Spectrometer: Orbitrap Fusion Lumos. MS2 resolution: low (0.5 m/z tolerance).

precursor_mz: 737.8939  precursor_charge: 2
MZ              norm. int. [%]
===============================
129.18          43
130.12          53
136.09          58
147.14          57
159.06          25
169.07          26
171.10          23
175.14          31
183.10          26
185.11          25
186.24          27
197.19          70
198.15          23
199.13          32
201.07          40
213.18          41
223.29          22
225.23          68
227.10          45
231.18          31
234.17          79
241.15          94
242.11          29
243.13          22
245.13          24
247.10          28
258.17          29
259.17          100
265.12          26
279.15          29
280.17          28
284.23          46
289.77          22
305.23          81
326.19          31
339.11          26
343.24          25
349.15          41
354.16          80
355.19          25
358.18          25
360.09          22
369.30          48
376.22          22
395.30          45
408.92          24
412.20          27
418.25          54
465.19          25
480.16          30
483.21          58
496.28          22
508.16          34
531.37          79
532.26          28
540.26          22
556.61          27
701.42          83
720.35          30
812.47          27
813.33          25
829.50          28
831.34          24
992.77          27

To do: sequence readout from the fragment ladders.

The 2+ precursor ion, m/z 737.8939, has neutral mass 1473.773 Da.

From a start of water plus a proton (19.018), the y ions read from the C-terminal end:
y1 147.14: +128.12 = K/Q
y2 234.17: +87.03 = S
y3 305.23: +71.06 = A
y4 418.25: +113.02 = L/I
y5 531.37: +113.12 = L/I
y7 701.42: +170.05 = possibly A + V, or G + L/I (order not shown)
y8 829.50: +128.08 = K/Q
From the final y ion to the whole peptide (MH+): 645.28 = an open gap

b-ion ladder, read starting at the N-terminus, from a single proton (1.007):
b2 225.23: +224.22 = possibly H + S (order not shown)
b3 354.16: +128.93 = E
b4 483.21: +129.05 = E
b ion 831.34: +348.13 = an open gap

Between the cleavages of b 483.21 and y 829.50, by the precursor mass: 163.08 = Y
Between the cleavages of b 831.34 and y 701.42, by the precursor mass: 56.97 = G
Between the cleavages of b 831.34 and y 531.37, by the precursor mass: 113.08 = L/I

Result: [gap 224.22]EEY(K/Q)GLLLAS(K/Q), incomplete where a mass is shown. Each L may be isoleucine.

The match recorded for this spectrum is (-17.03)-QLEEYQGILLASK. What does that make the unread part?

(-17.03)-QL accounts for the 224.22 gap (calc. 224.116).
Total: 1473.772 Da calculated, 1473.773 Da from the precursor.

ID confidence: 99%
Peak annotations:
* 701.42 = y7
* 305.23 = y3
* 354.16 = b3
* 531.37 = y5
* 234.17 = y2
* 197.19 = a2
* 225.23 = b2
* 136.09 = immonium Y
* 483.21 = b4
* 147.14 = y1
* 418.25 = y4
* 129.18 = y1-H2O
* 326.19 = a3
* 829.50 = y8
* 532.26 = y5+i
* 812.47 = y8-NH3
* 355.19 = b3+i
* 465.19 = b4-H2O
* 831.34 = b7